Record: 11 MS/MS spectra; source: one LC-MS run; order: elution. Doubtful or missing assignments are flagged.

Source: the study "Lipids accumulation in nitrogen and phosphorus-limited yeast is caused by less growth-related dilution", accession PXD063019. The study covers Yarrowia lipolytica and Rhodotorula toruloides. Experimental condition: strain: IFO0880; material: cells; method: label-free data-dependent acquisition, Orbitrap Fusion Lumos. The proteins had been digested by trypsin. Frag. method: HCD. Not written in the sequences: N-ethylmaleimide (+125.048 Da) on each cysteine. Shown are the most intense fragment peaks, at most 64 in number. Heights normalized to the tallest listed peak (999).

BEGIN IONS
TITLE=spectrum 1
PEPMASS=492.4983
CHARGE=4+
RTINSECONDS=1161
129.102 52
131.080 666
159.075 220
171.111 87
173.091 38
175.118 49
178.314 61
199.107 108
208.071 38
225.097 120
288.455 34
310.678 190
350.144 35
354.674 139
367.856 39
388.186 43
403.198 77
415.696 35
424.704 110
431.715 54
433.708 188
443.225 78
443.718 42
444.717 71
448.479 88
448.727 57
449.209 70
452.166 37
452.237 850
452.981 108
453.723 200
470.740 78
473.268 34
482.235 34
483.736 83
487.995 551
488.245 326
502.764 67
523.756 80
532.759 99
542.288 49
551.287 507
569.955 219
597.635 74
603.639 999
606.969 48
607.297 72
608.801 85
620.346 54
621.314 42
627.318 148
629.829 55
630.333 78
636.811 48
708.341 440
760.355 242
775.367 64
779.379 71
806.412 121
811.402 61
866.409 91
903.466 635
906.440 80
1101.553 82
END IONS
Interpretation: SATTRPHDPTPGEYRGPK [99%]
Calculated monoisotopic mass: 1965.9657 Da; Matched intensity: 70%; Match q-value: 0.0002; Measured neutral mass: 1965.964 Da; Peptide ends: one end was not made by the enzyme
Assigned peaks:
* 620.346 = y5
* 310.678 = y5++
* 806.412 = y7
* 903.466 = y8
* 452.237 = y8++
* 502.764 = y9++
* 551.287 = y10++
* 367.856 = y10+++
* 608.801 = y11++
* 569.955 = y15+++
* 603.639 = y16+++
* 452.981 = y16++++
* 627.318 = y17+++
* 470.740 = y17++++
* 159.075 = b2
* 866.409 = b8
* 433.708 = b8++
* 482.235 = b9++
* 532.759 = b10++
* 129.102 = y1-H2O
* 424.704 = b8-H2O++
* 523.756 = b10-H2O++
* 131.080 = a2
* 487.995 = precursor-H2O++++
* 488.245 = precursor-NH3++++
* 171.111 = internal PT-CO
* 173.091 = internal AT
* 199.107 = internal PT
* 350.144 = internal PHD

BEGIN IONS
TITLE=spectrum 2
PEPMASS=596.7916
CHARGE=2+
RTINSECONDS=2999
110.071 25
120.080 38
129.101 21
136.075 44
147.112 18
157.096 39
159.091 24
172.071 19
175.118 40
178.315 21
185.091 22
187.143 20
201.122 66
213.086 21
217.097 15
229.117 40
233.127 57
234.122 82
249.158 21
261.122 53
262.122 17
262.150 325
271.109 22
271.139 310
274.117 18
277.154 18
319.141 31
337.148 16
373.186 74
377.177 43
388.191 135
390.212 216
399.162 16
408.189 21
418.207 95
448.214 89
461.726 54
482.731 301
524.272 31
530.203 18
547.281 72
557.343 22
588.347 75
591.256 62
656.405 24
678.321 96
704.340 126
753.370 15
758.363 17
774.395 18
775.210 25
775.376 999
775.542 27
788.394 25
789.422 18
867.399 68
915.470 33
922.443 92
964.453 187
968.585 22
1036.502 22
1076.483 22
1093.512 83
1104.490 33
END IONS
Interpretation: VGNFPMVAN[Deamidated]SR [99%]
Calculated monoisotopic mass: 1191.5706 Da; Matched intensity: 60%; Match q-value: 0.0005; Measured neutral mass: 1191.569 Da
Assigned peaks:
* 175.118 = y1
* 262.150 = y2
* 377.177 = y3
* 448.214 = y4
* 547.281 = y5
* 678.321 = y6
* 775.376 = y7
* 388.191 = y7++
* 922.443 = y8
* 461.726 = y8++
* 1093.512 = y10
* 157.096 = b2
* 271.139 = b3
* 418.207 = b4
* 1076.483 = y10-NH3
* 129.101 = a2
* 390.212 = a4
* 172.071 = internal GN
* 319.141 = internal GNF
* 120.080 = imm. F

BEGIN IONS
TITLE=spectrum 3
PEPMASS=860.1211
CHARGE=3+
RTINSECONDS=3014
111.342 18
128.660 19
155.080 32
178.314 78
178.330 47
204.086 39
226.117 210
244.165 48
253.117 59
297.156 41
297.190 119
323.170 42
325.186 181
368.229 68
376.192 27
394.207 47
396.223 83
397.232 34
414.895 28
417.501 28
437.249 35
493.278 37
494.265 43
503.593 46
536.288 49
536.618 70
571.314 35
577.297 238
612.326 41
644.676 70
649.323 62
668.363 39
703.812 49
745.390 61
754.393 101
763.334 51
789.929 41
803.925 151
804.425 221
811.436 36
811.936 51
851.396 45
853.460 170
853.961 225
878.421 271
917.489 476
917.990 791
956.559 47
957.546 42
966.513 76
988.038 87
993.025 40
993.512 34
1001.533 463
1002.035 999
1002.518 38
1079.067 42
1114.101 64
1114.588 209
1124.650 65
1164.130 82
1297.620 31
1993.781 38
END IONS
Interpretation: RSHSSVSHPPPQPIVVQPAPGAVAY [90%]
Calculated monoisotopic mass: 2577.3452 Da; Matched intensity: 70%; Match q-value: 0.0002; Measured neutral mass: 2577.341 Da; Peptide ends: one end was not made by the enzyme
Assigned peaks:
* 253.117 = y2
* 577.297 = y6
* 745.390 = y8
* 878.421 = b8
* 649.323 = b12++
* 754.393 = b14++
* 803.925 = b15++
* 853.460 = b16++
* 917.489 = b17++
* 1001.533 = b19++
* 993.025 = b19-NH3++
* 226.117 = internal APG
* 297.156 = internal QPA
* 323.170 = internal PPQ
* 325.186 = internal VQP
* 394.207 = internal QPAP
* 396.223 = internal VQPA
* 493.278 = internal PAPGAV
* 804.425 = b15++ 13C
* 853.961 = b16++ 13C
* 917.990 = b17++ 13C
* 1002.035 = b19++ 13C

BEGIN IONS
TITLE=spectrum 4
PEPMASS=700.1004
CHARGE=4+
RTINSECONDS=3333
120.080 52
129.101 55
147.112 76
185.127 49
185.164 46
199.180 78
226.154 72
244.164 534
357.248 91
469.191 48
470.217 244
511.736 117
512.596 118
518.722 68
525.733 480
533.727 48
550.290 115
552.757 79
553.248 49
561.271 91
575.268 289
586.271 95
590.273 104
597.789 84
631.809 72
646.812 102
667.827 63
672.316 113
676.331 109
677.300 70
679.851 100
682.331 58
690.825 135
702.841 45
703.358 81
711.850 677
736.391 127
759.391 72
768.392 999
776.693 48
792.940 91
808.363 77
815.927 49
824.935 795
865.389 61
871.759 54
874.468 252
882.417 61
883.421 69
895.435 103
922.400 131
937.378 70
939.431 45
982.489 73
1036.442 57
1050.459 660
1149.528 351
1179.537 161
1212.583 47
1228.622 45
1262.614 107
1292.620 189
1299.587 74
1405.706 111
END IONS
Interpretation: IAENHGADGGQVLIAW[Dioxidation]GM[Oxidation]HGGHAIIPK [65%] / IAENHGADGGQVLIAW[Dioxidation]GMH[Oxidation]GGHAIIPK [5%] / IAENHGADGGQVLIAW[Dioxidation]GMHGGH[Oxidation]AIIPK [5%]
Localization is not certain.
Measured neutral mass: 2796.372 Da
Assigned peaks (top candidate):
* 147.112 = y1
* 244.164 = y2
* 357.248 = y3
* 676.331 = y12++
* 711.850 = y13++
* 768.392 = y14++
* 512.596 = y14+++
* 824.935 = y15++
* 550.290 = y15+++
* 874.468 = y16++
* 871.759 = y25+++
* 895.435 = y26+++
* 185.127 = b2
* 808.363 = b8
* 922.400 = b10
* 1050.459 = b11
* 525.733 = b11++
* 1149.528 = b12
* 575.268 = b12++
* 1262.614 = b13
* 631.809 = b13++
* 776.693 = b23+++
* 129.101 = y1-H2O
* 226.154 = y2-H2O
* 679.851 = y13-CH4SO++
* 736.391 = y14-CH4SO++
* 792.940 = y15-CH4SO++

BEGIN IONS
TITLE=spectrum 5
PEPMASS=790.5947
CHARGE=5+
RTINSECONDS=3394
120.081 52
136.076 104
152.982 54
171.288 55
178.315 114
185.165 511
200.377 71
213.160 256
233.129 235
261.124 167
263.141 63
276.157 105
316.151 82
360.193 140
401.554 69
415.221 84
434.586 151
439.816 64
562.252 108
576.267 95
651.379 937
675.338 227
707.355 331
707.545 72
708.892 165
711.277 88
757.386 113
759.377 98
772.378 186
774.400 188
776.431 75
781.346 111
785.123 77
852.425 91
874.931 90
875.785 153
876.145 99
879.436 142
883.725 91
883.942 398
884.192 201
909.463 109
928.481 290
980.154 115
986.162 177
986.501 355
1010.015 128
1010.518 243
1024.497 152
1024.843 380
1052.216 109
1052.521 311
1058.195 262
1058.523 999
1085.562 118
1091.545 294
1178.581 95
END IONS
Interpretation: VLSDPYVTDSSGTGIVHQAPAFGDDDHRVAVAHGVVEK at M+3 [90%]
Calculated monoisotopic mass: 3944.9293 Da; Matched intensity: 52%; Measured neutral mass: 3947.937 Da (M+3 peak)
Assigned peaks:
* 276.157 = y2
* 651.379 = y12++
* 434.586 = y12+++
* 708.892 = y13++
* 852.425 = y16++
* 1010.015 = y19++
* 986.162 = y29+++
* 1024.497 = y30+++
* 1058.195 = y31+++
* 213.160 = b2
* 415.221 = b4
* 675.338 = b6
* 774.400 = b7
* 185.165 = a2
* 316.151 = internal LSD
* 360.193 = internal PYV
* 576.267 = internal PYVTD
* 120.081 = imm. F
* 136.076 = imm. Y
* 986.501 = y29+++ 13C
* 1010.518 = y19++ 13C
* 1058.523 = y31+++ 13C

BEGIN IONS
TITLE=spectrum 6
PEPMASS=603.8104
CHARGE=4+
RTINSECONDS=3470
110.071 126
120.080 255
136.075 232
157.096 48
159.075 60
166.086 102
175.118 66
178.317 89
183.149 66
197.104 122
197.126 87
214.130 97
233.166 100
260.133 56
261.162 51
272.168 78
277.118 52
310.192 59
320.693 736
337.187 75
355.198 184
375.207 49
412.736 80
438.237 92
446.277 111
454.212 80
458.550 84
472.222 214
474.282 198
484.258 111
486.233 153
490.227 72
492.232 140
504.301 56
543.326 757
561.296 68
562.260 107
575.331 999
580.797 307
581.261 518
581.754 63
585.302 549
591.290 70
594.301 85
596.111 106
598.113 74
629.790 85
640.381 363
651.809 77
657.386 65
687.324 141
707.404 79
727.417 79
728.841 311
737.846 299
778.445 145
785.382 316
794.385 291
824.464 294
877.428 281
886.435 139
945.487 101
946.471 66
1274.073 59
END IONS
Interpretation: TPYMYHSTLAHATLPSPPISAR at M+1 [90%]
Calculated monoisotopic mass: 2410.2104 Da; Matched intensity: 49%; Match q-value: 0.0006; Species: Rhodotorula toruloides; Measured neutral mass: 2411.212 Da (M+1 peak)
Assigned peaks:
* 175.118 = y1
* 446.277 = y4
* 543.326 = y5
* 272.168 = y5++
* 640.381 = y6
* 320.693 = y6++
* 727.417 = y7
* 824.464 = y8
* 412.736 = y8++
* 651.809 = b11++
* 687.324 = b12++
* 458.550 = b12+++
* 737.846 = b13++
* 492.232 = b13+++
* 794.385 = b14++
* 886.435 = b16++
* 591.290 = b16+++
* 355.198 = y7-H2O++
* 707.404 = y14-NH3++
* 728.841 = b13-H2O++
* 785.382 = b14-H2O++
* 877.428 = b16-H2O++
* 159.075 = internal SA
* 110.071 = imm. H
* 136.075 = imm. Y

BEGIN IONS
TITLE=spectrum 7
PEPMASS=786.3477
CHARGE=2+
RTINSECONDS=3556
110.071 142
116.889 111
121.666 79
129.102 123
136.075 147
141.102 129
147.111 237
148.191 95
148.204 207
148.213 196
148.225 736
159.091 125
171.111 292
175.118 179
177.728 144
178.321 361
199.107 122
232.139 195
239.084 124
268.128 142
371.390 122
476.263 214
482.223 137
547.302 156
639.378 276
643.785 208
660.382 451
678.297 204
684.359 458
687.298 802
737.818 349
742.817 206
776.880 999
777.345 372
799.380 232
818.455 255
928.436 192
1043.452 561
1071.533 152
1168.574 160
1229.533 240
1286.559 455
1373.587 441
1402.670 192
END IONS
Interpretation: PTSGWDEDHAMLGR [99%]
Calculated monoisotopic mass: 1570.6834 Da; Matched intensity: 52%; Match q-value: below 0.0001; Measured neutral mass: 1570.681 Da; Peptide ends: one end was not made by the enzyme
Assigned peaks:
* 175.118 = y1
* 232.139 = y2
* 476.263 = y4
* 547.302 = y5
* 684.359 = y6
* 799.380 = y7
* 928.436 = y8
* 1043.452 = y9
* 1229.533 = y10
* 1286.559 = y11
* 643.785 = y11++
* 1373.587 = y12
* 687.298 = y12++
* 737.818 = y13++
* 199.107 = b2
* 678.297 = y12-H2O++
* 268.128 = b3-H2O
* 171.111 = a2
* 777.345 = precursor-H2O++
* 110.071 = imm. H
* 159.091 = imm. W

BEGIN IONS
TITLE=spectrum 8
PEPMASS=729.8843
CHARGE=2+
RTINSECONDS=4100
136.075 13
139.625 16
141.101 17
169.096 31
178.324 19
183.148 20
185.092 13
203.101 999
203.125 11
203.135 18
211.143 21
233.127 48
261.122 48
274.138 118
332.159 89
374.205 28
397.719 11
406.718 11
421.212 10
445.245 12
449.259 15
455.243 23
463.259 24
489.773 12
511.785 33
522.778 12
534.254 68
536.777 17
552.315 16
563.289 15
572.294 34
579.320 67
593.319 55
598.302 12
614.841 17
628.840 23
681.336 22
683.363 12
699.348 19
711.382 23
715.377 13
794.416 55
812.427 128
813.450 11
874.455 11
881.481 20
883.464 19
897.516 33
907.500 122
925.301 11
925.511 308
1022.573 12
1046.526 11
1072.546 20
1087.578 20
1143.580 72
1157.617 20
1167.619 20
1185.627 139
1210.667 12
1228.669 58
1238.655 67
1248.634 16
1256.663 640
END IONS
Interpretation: LPYLSHTLPYAPS [99%]
Calculated monoisotopic mass: 1457.7555 Da; Matched intensity: 85%; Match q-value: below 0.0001; Measured neutral mass: 1457.754 Da; Peptide ends: one end was not made by the enzyme
Assigned peaks:
* 203.101 = y2
* 274.138 = y3
* 534.254 = y5
* 1248.634 = y11
* 211.143 = b2
* 374.205 = b3
* 711.382 = b6
* 812.427 = b7
* 406.718 = b7++
* 925.511 = b8
* 463.259 = b8++
* 1022.573 = b9
* 511.785 = b9++
* 1185.627 = b10
* 593.319 = b10++
* 1256.663 = b11
* 628.840 = b11++
* 185.092 = y2-H2O
* 794.416 = b7-H2O
* 397.719 = b7-H2O++
* 907.500 = b8-H2O
* 1167.619 = b10-H2O
* 1238.655 = b11-H2O
* 183.148 = a2
* 897.516 = a8
* 1228.669 = a11
* 141.101 = internal AP-CO
* 169.096 = internal AP
* 233.127 = internal PY-CO
* 261.122 = internal PY
* 332.159 = internal PYA
* 445.245 = internal LPYA
* 699.348 = internal PYLSHT
* 136.075 = imm. Y

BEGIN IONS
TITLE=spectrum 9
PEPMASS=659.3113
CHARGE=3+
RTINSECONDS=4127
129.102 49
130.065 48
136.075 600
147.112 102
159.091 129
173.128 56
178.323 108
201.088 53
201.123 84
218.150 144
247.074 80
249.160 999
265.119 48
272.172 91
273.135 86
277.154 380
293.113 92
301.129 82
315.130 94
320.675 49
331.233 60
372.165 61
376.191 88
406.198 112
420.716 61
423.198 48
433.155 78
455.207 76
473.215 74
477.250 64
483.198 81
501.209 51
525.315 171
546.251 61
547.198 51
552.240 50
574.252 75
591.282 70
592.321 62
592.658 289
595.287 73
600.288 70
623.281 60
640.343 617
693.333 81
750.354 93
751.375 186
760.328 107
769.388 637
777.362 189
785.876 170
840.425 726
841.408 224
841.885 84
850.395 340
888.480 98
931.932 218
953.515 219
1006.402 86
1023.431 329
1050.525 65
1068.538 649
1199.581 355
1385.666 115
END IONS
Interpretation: LYEANWMDLAEN[Deamidated]GHIAK [99%]
Calculated monoisotopic mass: 1974.9146 Da; Matched intensity: 86%; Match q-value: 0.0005; Measured neutral mass: 1974.912 Da
Assigned peaks:
* 147.112 = y1
* 218.150 = y2
* 331.233 = y3
* 525.315 = y5
* 640.343 = y6
* 320.675 = y6++
* 769.388 = y7
* 840.425 = y8
* 420.716 = y8++
* 953.515 = y9
* 477.250 = y9++
* 1068.538 = y10
* 1199.581 = y11
* 600.288 = y11++
* 1385.666 = y12
* 693.333 = y12++
* 750.354 = y13++
* 785.876 = y14++
* 850.395 = y15++
* 931.932 = y16++
* 277.154 = b2
* 406.198 = b3
* 591.282 = b5
* 777.362 = b6
* 1023.431 = b8
* 129.102 = y1-H2O
* 201.123 = y2-NH3
* 751.375 = y7-H2O
* 376.191 = y7-H2O++
* 1050.525 = y10-H2O
* 841.885 = y15-NH3++
* 574.252 = b5-NH3
* 760.328 = b6-NH3
* 1006.402 = b8-NH3
* 249.160 = a2
* 201.088 = internal EA
* 247.074 = internal MD
* 265.119 = internal YE-CO
* 273.135 = internal NW-CO
* 293.113 = internal YE
* 301.129 = internal NW
* 315.130 = internal EAN
* 423.198 = internal N[Deamidated]GHI
* 433.155 = internal WMD
* 501.209 = internal EANW
* 547.198 = internal NWMD
* 136.075 = imm. Y
* 159.091 = imm. W

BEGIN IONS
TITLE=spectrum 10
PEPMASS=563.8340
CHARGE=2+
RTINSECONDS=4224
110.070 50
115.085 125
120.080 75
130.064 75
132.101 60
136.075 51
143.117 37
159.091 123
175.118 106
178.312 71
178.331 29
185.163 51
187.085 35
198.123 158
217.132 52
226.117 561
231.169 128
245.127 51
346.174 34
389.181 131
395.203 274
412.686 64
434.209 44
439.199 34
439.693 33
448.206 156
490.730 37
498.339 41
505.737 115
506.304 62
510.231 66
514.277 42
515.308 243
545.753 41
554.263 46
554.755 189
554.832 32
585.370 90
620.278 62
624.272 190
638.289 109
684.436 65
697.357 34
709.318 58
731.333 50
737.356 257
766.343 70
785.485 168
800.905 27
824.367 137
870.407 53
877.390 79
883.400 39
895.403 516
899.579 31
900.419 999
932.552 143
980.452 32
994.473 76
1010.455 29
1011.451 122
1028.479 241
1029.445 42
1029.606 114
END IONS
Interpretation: PPFTVSPLLR [99%]
Calculated monoisotopic mass: 1125.6546 Da; Matched intensity: 15%; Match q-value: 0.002; Measured neutral mass: 1125.653 Da
Assigned peaks:
* 175.118 = y1
* 498.339 = y4
* 585.370 = y5
* 684.436 = y6
* 785.485 = y7
* 932.552 = y8
* 1029.606 = y9
* 515.308 = y9++
* 506.304 = y9-H2O++
* 554.832 = precursor-H2O++
* 120.080 = imm. F

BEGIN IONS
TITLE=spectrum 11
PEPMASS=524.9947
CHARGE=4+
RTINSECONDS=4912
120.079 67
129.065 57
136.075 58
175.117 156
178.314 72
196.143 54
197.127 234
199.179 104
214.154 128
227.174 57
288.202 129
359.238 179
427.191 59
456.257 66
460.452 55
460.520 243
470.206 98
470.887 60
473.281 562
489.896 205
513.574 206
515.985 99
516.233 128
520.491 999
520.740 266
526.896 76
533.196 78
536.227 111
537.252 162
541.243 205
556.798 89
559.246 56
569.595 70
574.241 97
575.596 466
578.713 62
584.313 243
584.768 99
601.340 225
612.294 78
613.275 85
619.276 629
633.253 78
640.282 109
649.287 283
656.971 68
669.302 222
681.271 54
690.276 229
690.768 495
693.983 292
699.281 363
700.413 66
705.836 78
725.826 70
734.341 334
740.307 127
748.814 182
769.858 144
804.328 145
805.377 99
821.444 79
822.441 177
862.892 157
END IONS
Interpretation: QIMDAAGIEDLSDVQNALR, carrying a calcium ion in place of two protons (+37.947 Da) at an undetermined site [90%]
Measured neutral mass: 2095.950 Da
Assigned peaks:
* 175.117 = y1
* 288.202 = y2
* 359.238 = y3
* 473.281 = y4
* 601.340 = y5
* 700.413 = y6
* 427.191 = y7++
* 584.768 = y10++
* 649.287 = y11++
* 705.836 = y12++
* 734.341 = y13++
* 769.858 = y14++
* 805.377 = y15++
* 862.892 = y16++
* 559.246 = b5
* 456.257 = y4-NH3
* 584.313 = y5-NH3
* 640.282 = y11-H2O++
* 725.826 = y13-NH3++
* 470.206 = b4-H2O
* 541.243 = b5-H2O
* 669.302 = b7-H2O
* 214.154 = a2
* 520.491 = precursor-H2O++++
* 520.740 = precursor-NH3++++
* 129.065 = internal AG